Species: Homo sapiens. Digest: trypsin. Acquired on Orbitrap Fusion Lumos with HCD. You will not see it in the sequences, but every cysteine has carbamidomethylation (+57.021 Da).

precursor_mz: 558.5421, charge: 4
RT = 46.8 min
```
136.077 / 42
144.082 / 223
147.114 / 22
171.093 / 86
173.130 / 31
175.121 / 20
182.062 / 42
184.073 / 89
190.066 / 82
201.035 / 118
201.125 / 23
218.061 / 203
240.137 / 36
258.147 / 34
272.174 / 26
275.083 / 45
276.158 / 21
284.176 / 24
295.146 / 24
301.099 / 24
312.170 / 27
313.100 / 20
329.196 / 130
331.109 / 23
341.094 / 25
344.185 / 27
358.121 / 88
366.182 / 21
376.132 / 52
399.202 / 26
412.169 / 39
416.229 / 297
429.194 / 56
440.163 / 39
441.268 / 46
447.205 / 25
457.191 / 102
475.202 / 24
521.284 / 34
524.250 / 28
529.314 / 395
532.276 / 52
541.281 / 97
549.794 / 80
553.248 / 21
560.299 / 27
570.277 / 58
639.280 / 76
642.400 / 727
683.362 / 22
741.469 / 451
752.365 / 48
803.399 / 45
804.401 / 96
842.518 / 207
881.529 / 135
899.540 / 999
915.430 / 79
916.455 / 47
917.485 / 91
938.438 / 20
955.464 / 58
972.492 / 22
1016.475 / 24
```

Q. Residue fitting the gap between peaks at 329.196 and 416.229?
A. They sit 87.033 apart, and that matches serine (S) (residue mass 87.032).

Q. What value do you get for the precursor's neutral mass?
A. That works out to 2230.139 Da: (m/z − 1.00728) × 4.

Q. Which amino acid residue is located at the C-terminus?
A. Arginine (R).

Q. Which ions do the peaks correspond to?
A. TV-CO internal 173.13, y1 175.12, GC-CO internal 190.07, TV internal 201.13, GC internal 218.06, GTV-H2O internal 240.14, GTV internal 258.15, y2 272.17, GCG internal 275.08, y3-NH3 312.17, y3 329.20, GCGT internal 376.13, y4-NH3 399.20, y4 416.23, y9-H2O++ 441.27, y10-H2O++ 521.28, y5 529.31, y11-H2O++ 549.79, y6 642.40, y7 741.47, b7 803.40, y8 842.52, y9-H2O 881.53, y9 899.54

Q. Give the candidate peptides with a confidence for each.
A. FDQLALDSPKGCGTVLLSGPR
Probability: 90%